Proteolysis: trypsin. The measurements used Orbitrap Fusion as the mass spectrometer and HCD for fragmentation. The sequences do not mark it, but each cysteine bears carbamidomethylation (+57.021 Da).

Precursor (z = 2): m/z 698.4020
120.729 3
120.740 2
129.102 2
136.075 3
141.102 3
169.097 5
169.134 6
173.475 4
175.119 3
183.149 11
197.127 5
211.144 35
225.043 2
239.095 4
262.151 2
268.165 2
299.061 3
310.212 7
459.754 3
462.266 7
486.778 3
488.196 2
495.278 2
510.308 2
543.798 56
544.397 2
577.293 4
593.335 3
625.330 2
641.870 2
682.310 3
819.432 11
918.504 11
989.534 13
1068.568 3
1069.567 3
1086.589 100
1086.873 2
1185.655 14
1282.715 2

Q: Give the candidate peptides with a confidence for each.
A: LPVPAVK(gg)DTVSR, probability 0.99

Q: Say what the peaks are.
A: 1086.589 y9, 543.798 y9(2+), 211.144 b2, 1185.655 y10, 989.534 y8, 819.432 y6, 183.149 a2, 918.504 y7, 462.266 y4, 310.212 b3, 169.134 PV-CO internal, 197.127 PV internal, 169.097 PA internal, 577.293 y5, 459.754 y7(2+), 141.102 PA-CO internal, 1069.567 y9-NH3, 593.335 y10(2+), 1068.568 y9-H2O, 175.119 y1, 1282.715 y11, 625.330 PAVK(gg)D internal, 262.151 y2, 495.278 y8(2+), 268.165 VPA internal

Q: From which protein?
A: Carnitine O-palmitoyltransferase 1, liver isoform (Cpt1a, P97742), residues 174 to 185.

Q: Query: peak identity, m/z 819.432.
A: m/z 819.432, ion y6, the last 6 residues (KDTVSR), charge 1+.

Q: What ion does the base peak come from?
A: m/z 1086.589 is due to y9, that is, the last 9 residues (PAVKDTVSR), charge 1+.

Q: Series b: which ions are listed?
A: b2 and b3.